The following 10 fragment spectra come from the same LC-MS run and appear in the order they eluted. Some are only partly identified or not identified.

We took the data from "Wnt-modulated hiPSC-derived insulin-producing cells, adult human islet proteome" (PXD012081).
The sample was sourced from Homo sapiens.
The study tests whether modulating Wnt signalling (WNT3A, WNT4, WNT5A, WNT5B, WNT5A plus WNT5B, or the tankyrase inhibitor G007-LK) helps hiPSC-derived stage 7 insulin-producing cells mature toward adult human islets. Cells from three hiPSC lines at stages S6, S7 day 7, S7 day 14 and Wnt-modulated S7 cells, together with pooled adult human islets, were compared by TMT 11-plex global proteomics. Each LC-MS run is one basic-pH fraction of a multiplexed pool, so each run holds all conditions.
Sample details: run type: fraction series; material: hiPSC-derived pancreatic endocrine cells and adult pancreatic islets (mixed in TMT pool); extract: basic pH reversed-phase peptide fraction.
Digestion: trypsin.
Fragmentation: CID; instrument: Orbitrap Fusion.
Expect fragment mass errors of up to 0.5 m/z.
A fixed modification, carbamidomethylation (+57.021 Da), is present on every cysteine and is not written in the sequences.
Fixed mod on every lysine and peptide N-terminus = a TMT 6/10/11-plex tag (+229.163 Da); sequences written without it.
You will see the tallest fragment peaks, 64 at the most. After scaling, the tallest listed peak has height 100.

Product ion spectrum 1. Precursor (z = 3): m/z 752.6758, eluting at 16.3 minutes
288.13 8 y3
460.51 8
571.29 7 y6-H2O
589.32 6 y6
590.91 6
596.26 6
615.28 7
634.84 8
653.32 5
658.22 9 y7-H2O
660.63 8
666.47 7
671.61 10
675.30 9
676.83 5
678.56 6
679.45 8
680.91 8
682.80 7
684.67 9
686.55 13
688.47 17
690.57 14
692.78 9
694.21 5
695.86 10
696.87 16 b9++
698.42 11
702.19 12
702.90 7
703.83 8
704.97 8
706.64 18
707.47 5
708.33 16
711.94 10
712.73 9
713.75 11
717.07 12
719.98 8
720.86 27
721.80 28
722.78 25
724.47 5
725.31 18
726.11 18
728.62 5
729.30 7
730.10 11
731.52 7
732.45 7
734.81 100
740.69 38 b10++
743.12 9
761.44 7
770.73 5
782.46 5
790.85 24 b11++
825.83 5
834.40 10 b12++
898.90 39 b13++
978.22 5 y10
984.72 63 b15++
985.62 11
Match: DSDKEGTSNSTSEDGPGD (confidence 0.85)
Share of listed intensity explained: 27%
Cleavage: one end was not made by the enzyme

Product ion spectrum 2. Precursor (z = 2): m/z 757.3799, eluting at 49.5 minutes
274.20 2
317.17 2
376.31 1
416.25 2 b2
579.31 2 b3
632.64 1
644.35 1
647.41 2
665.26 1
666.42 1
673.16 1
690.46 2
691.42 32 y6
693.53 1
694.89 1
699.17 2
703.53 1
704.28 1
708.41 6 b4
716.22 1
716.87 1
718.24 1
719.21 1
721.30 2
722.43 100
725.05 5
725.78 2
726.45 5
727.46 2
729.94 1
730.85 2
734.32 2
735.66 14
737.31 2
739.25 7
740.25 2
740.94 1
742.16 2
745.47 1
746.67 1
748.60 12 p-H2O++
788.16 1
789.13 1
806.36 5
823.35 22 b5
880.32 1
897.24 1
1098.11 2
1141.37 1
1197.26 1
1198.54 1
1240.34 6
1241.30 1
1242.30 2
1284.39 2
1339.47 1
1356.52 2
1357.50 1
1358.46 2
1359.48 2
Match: SVYEN(deam)GFNTPR (confidence 0.99)
Share of listed intensity explained: 27%
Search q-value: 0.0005

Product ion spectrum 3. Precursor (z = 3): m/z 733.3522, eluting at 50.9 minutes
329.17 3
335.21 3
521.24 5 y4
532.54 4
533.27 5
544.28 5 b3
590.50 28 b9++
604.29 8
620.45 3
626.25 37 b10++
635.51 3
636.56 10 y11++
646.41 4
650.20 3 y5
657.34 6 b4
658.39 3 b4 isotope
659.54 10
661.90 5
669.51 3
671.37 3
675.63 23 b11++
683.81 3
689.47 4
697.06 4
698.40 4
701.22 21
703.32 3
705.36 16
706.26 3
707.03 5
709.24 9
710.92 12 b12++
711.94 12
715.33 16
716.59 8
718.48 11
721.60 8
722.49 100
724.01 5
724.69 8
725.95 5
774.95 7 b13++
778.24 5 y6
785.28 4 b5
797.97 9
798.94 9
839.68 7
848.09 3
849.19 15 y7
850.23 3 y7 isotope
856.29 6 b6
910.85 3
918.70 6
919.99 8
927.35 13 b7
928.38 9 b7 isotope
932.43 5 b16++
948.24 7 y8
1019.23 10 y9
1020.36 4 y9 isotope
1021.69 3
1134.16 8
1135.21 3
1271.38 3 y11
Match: NEAIQAAHDAVAQEGQ(deam)CR (confidence 0.95)
Share of listed intensity explained: 38%
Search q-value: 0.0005

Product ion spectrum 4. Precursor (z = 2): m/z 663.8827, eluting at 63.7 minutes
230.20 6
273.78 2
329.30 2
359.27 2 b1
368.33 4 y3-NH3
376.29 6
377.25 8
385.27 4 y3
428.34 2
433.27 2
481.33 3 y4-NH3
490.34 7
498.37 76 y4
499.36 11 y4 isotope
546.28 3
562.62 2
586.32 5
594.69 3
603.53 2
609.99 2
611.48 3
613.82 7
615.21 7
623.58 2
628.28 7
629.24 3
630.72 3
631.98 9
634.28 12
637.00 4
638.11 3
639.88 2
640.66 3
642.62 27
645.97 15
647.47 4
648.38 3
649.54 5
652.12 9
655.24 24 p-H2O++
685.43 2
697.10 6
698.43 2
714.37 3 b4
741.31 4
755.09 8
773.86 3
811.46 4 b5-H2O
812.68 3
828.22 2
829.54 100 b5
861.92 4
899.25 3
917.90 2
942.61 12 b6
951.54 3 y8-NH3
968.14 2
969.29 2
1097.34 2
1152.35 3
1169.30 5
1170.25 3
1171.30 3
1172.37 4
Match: Q(deam)QQVDIPLR (confidence 0.75); or QQQ(deam)VDIPLR (confidence 0.10); or QQ(deam)QVDIPLR (confidence 0.10)
Too few site-determining ions to place the modification firmly.

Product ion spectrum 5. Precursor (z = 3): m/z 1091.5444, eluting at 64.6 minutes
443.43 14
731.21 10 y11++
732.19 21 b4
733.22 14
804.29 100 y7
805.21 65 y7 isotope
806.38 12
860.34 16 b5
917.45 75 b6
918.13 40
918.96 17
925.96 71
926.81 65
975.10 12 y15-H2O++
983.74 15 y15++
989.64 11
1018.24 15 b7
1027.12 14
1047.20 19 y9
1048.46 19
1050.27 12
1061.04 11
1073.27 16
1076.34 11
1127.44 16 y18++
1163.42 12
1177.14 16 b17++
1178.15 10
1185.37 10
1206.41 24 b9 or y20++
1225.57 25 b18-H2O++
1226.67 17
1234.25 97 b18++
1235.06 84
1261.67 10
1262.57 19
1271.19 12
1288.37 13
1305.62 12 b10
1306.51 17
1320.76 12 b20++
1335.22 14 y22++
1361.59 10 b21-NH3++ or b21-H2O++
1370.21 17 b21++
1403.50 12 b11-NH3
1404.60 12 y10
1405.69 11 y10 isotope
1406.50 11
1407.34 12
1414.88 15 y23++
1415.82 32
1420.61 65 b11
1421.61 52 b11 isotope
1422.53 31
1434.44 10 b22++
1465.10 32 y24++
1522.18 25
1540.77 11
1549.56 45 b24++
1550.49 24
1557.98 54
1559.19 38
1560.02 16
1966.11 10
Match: NVCEQGTSTVDQN(deam)FGKQDATVQTER via the M+1 peak (confidence 0.55); or NVCEQGTSTVDQNFGKQ(deam)DATVQTER via the M+1 peak (confidence 0.20); or NVCEQGTSTVDQNFGKQDATVQTER via the M+2 peak (confidence 0.10)
Either deamidation, or the instrument picked a heavier isotope.

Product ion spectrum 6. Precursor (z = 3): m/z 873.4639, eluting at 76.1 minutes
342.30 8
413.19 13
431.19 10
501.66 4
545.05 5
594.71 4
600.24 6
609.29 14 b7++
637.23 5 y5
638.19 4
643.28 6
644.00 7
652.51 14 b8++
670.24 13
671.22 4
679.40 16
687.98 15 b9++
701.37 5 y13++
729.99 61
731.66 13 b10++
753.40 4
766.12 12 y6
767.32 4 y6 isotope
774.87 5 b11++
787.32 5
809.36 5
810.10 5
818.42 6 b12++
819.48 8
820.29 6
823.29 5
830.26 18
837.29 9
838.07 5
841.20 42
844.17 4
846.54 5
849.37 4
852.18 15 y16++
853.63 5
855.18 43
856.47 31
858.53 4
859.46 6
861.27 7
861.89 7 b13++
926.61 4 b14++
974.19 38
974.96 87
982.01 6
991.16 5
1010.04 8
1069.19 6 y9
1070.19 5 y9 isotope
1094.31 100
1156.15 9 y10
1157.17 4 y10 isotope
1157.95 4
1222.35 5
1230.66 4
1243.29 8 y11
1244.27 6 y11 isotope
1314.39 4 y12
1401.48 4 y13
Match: KITLSSQSASSSSEEGYLER via the M+1 peak (confidence 0.99)
Share of listed intensity explained: 21%
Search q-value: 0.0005

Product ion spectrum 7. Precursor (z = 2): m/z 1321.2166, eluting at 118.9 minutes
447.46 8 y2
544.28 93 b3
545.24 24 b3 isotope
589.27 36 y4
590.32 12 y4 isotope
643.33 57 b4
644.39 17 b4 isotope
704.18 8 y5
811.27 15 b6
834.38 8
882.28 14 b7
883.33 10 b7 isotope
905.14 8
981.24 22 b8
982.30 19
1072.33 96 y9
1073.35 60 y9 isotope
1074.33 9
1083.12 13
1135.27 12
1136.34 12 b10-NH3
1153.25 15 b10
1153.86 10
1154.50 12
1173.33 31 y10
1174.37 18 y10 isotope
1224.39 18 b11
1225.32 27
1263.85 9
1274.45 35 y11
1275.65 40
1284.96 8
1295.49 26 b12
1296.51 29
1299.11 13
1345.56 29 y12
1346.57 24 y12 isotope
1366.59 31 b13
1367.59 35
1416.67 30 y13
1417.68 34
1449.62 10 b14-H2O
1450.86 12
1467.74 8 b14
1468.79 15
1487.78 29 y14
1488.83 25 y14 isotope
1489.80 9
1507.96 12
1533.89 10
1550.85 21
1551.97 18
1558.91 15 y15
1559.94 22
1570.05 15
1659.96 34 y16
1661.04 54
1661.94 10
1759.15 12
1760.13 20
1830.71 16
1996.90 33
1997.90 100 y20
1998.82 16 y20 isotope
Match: QADVPAAVTAAAATTPAAEDAAAK via the M+1 peak (confidence 0.99)
Share of listed intensity explained: 63%
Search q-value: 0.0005

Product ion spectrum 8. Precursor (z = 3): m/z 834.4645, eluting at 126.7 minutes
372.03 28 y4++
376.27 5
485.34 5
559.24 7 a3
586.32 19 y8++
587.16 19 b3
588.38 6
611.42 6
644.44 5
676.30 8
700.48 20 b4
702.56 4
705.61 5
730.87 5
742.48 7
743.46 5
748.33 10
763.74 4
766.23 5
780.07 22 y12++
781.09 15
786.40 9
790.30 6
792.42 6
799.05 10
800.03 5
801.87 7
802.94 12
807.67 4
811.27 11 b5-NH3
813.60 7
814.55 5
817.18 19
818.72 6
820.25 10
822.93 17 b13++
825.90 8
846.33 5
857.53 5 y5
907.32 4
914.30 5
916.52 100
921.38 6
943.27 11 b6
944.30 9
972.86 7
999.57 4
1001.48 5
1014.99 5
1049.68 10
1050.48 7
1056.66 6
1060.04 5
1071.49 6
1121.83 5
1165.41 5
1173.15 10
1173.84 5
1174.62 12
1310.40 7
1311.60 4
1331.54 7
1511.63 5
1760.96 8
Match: MILIQDGSQN(deam)TNVDKPLR (confidence 0.40); or MILIQDGSQNTN(deam)VDKPLR (confidence 0.10); or MILIQDGSQ(deam)NTNVDKPLR (confidence 0.10)
Too few site-determining ions to place the modification firmly.

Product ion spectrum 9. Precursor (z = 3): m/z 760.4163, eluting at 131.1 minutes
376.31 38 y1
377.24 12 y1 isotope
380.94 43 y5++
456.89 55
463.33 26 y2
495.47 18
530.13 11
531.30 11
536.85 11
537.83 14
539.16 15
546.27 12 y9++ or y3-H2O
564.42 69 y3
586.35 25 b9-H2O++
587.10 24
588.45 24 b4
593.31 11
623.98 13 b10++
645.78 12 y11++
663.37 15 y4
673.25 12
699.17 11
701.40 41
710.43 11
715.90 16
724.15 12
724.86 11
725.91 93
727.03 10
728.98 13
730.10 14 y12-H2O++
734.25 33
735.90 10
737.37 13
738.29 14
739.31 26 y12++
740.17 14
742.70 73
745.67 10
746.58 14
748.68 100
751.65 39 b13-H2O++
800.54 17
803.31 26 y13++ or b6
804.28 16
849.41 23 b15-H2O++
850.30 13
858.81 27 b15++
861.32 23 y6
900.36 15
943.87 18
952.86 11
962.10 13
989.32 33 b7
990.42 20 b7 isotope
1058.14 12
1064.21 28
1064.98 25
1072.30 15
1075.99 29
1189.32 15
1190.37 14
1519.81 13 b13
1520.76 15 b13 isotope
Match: GSTLSQWSLGN(deam)GTPVTSK (confidence 0.70); or GSTLSQ(deam)WSLGNGTPVTSK (confidence 0.15)
Too few site-determining ions to place the modification firmly.

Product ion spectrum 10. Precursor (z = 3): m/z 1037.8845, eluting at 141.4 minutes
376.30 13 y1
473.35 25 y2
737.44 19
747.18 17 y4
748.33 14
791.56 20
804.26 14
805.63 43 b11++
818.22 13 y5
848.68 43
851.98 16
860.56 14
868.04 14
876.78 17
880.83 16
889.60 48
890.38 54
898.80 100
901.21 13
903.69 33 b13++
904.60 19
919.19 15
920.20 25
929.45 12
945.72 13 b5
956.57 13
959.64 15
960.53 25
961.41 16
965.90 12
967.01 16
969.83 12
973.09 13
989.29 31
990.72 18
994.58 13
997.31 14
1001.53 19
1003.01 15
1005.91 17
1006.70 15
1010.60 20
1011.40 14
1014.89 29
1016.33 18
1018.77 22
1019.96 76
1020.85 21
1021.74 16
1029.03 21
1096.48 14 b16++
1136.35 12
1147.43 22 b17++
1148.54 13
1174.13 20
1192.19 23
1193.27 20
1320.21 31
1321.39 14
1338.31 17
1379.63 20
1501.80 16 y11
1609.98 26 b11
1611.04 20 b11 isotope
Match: AKESAEPMSGYPVICITACNPK via the M+1 peak (confidence 0.99)
Share of listed intensity explained: 18%
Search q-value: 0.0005